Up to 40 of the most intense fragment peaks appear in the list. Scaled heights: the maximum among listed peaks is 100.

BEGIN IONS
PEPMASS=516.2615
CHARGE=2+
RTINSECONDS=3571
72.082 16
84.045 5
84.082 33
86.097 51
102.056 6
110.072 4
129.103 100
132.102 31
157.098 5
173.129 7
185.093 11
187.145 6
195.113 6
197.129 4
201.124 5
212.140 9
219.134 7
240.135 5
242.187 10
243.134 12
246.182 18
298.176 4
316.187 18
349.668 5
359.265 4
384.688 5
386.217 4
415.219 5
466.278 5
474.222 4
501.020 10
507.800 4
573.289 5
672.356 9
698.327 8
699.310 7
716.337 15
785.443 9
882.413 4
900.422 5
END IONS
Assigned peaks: y1 at 132.102; y2 at 219.134; y3 at 316.187; b3 at 386.217; b6 at 716.337; b8 at 900.422; y2-H2O at 201.124; y3-H2O at 298.176; b6-H2O at 698.327; b6-NH3 at 699.310; b6-H2O^2+ at 349.668; b8-H2O at 882.413; Imm-E-H2O at 84.045; Imm-K-NH3 at 84.082; Imm-L/I at 86.097; Imm-E at 102.056
Plausible peptides:
  KAWENSPSL (85%)
  KSAWDQPSL (10%)
More than one sequence is compatible with the scan.
Monoisotopic mass: 1030.5084 Da | From protein: Protein PRRC2B (PRRC2B, Q5JSZ5) | Protein positions: 1861-1869 | Protein's organism: Homo sapiens | Residues whose order the peaks leave open: K1-W3, E4-S6
Likely also present: KETDVVLKV, 2+, precursor 515.81. Ions: y2 at 246.182; y3 at 359.265; b4 at 474.222; b5 at 573.289; b6 at 672.356; b7 at 785.443

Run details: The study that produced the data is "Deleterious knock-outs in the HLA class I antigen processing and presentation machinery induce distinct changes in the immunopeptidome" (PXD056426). Taxon: Homo sapiens. Experimental condition: strain: HAP1; material: cultured cells; extract: HLA class I immunopeptides (W6/32 immunoprecipitation). Protease digestion: not performed. How were the spectra acquired? On Q Exactive HF, using HCD.